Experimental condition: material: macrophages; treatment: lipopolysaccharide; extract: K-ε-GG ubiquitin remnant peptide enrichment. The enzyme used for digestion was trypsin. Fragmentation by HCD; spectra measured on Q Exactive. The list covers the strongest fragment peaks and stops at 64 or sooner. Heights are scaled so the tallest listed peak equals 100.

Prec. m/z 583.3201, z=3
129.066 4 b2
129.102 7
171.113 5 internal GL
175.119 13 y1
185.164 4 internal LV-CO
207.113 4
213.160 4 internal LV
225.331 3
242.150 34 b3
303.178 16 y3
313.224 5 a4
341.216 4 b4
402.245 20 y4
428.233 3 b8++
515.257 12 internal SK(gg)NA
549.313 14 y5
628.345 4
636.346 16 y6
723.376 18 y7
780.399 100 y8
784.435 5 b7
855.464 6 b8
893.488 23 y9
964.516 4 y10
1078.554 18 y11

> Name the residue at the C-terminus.
Arginine, written R.

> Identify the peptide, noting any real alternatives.
AGLVSK(gg)NALGSSFVGAR
Conf.: 99%

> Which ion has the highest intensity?
The ion y8 gives the peak at m/z 780.399; it corresponds to the last 8 residues (GSSFVGAR), charge 1+.

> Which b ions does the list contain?
b2, b3, b4, b7 and b8.